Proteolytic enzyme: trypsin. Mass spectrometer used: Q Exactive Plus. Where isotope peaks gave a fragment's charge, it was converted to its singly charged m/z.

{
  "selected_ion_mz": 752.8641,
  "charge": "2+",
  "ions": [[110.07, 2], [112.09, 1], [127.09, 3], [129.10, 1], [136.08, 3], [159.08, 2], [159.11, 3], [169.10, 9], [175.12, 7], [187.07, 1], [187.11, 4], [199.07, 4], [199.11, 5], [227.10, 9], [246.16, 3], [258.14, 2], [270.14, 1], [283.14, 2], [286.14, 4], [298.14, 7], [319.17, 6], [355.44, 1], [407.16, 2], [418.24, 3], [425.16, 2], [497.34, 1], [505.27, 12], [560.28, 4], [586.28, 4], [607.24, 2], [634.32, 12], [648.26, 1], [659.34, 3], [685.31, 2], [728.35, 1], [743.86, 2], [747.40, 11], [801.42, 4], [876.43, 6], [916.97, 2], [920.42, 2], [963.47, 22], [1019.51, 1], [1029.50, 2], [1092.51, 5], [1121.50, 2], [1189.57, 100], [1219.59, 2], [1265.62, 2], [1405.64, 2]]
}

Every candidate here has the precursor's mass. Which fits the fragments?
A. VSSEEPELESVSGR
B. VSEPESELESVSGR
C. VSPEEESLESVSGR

Option: B; peptide: VSEPESELESVSGR. In terms of matched b and y ions, the counts are 9 for A, 12 for B and 10 for C.

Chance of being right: 90%
What each peak is:
y11+: 1189.57
y9+: 963.47
y5+: 505.27
y6+: 634.32
y7+: 747.40
b2-H2O+: 169.10
int EP: 227.10
y1+: 175.12
b3-H2O+: 298.14
y8+: 876.43
y3+: 319.17
int EP-CO: 199.11
y10+: 1092.51
y11-H2O++: 586.28
b2+: 187.11
y4+: 418.24
a2+: 159.11
prec-H2O++: 743.86
y13+: 1405.64
int PESELE: 685.31
imm. R-NH3: 112.09